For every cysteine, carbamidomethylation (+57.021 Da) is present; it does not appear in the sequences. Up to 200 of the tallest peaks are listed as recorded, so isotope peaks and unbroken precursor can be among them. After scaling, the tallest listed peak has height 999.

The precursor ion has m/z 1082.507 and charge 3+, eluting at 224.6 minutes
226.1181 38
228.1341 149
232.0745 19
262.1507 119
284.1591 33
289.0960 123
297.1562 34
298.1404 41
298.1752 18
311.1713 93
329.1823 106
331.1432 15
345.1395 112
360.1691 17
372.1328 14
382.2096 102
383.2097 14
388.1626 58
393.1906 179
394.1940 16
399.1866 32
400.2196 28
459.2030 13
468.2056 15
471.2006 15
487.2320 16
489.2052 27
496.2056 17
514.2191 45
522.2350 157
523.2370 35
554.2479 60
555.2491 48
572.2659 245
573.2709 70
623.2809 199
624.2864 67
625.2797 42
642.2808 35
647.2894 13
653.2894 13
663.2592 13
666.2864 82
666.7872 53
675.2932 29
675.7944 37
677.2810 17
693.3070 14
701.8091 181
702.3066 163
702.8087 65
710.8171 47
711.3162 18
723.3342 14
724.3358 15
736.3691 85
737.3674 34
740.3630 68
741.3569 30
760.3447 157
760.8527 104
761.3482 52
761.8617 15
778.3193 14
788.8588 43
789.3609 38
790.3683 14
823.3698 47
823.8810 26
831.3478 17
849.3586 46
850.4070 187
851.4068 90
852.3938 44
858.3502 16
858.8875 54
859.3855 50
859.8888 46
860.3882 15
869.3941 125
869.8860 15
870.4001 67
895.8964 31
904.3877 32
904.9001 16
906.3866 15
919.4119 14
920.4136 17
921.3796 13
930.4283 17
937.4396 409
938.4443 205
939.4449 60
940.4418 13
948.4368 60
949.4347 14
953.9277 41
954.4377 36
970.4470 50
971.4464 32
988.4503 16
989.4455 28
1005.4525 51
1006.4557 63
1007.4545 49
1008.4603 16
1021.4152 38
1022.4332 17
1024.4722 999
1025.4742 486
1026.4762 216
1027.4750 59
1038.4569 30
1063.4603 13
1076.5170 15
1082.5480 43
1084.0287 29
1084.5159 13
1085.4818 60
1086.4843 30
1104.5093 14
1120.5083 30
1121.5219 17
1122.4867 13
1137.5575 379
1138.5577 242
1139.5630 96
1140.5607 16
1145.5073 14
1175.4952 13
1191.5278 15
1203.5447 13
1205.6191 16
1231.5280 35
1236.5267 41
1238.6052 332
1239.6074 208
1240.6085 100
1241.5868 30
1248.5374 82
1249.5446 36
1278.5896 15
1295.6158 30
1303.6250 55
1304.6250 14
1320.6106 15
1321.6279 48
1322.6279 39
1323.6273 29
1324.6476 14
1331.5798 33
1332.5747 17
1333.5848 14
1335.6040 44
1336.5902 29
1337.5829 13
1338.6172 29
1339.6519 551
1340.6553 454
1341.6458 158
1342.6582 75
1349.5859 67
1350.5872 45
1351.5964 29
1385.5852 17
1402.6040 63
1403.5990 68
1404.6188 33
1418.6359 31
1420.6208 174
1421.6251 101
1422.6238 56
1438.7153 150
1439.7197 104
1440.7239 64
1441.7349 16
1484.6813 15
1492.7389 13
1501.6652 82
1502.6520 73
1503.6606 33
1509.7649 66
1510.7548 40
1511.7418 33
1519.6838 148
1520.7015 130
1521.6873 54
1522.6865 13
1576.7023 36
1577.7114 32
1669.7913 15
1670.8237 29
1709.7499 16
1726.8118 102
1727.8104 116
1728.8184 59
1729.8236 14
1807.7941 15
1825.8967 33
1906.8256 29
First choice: NLTAGDPAETDYTAVGCAVTTISSNLTEMSR
Confidence: almost certain
Modifications: only the fixed ones | Elemental formula: C133H217N37O53S2 | Calculated mass: 3244.4864 Da | Intensity explained: 71% | Bond coverage: 26 of 30 | From protein: Talin-1 (TLN1, Q9Y490) | Species: Homo sapiens | Neutral mass: 3244.499 Da | Order taken from the database: N1-L2, G5-D6, P7-A8, S30-R31
Fragment matches: y9+ 1024.4722; y12+ 1339.6519; y9+ isotope 1025.4742; y12+ isotope 1340.6553; y8+ 937.4396; y10+ 1137.5575; y11+ 1238.6052; b6+ 572.2659; y10+ isotope 1138.5577; y9+ 2nd isotope 1026.4762; y11+ isotope 1239.6074; y8+ isotope 938.4443; y5+ 623.2809; y7+ 850.4070; y3+ 393.1906; b14+ 1420.6208; y4+ 522.2350; y13+ 1438.7153; b2+ 228.1341; b15+ 1519.6838; b9+ 869.3941; GCA internal 289.0960; y2+ 262.1507; y16+ isotope 1727.8104; TAGD internal 345.1395; b3+ 329.1823; y13+ isotope 1439.7197; y16+ 1726.8118; b4-H2O+ 382.2096; b14+ isotope 1421.6251; y11+ 2nd isotope 1240.6085; y10+ 2nd isotope 1139.5630; b3-H2O+ 311.1713; y7+ isotope 851.4068; y6+ 736.3691; b15-H2O+ 1501.6652; b12+ 1248.5374; b6+ isotope 573.2709; b14-NH3+ 1403.5990; b8+ 740.3630; b9+ isotope 870.4001; y5+ isotope 624.2864; b13+ 1349.5859; y14+ 1509.7649; y13+ 2nd isotope 1440.7239; b14-H2O+ 1402.6040; y9-H2O+ 1006.4557; y8+ 2nd isotope 939.4449; b11+ 1085.4818; y16+ 2nd isotope 1728.8184; y9+ 3rd isotope 1027.4750; AVGC internal 388.1626; b14+ 2nd isotope 1422.6238; b10+ 970.4470; y9-H2O+ isotope 1007.4545; y12-H2O+ 1321.6279; b13+ isotope 1350.5872; PAE internal 298.1404; y12-H2O+ isotope 1322.6279; b16+ 1576.7023; b12+ isotope 1249.5446; y4+ isotope 523.2370; y6+ isotope 737.3674; b13-H2O+ 1331.5798; y17+ 1825.8967; b10+ isotope 971.4464; b16+ isotope 1577.7114; PAET internal 399.1866; b11+ isotope 1086.4843; b13+ 2nd isotope 1351.5964; y12-H2O+ 2nd isotope 1323.6273; b4+ 400.2196; CA internal 232.0745; b13-H2O+ isotope 1332.5747; PAETDY internal 677.2810; y8-NH3+ 920.4136; y6-NH3++ 360.1691; y9-H2O+ 2nd isotope 1008.4603; y10+ 3rd isotope 1140.5607; y3+ isotope 394.1940; y13+ 3rd isotope 1441.7349; CAV internal 331.1432; y15+ 1669.7913; b18+ 1807.7941; b13-H2O+ 2nd isotope 1333.5848; y16+ 3rd isotope 1729.8236; b4-H2O+ isotope 383.2097; b8-NH3+ 723.3342; y14-NH3+ 1492.7389; y8+ 3rd isotope 940.4418

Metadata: In terms of species, the sample is from Homo sapiens. Conditions of this sample: material: peripheral blood mononuclear cell nuclear extract; treatment: none (nuclear proteome); extract: nuclear extract, FASP digest; method: label-free, SAX fractionation; fraction: SAX pH 3. Fragmented by HCD.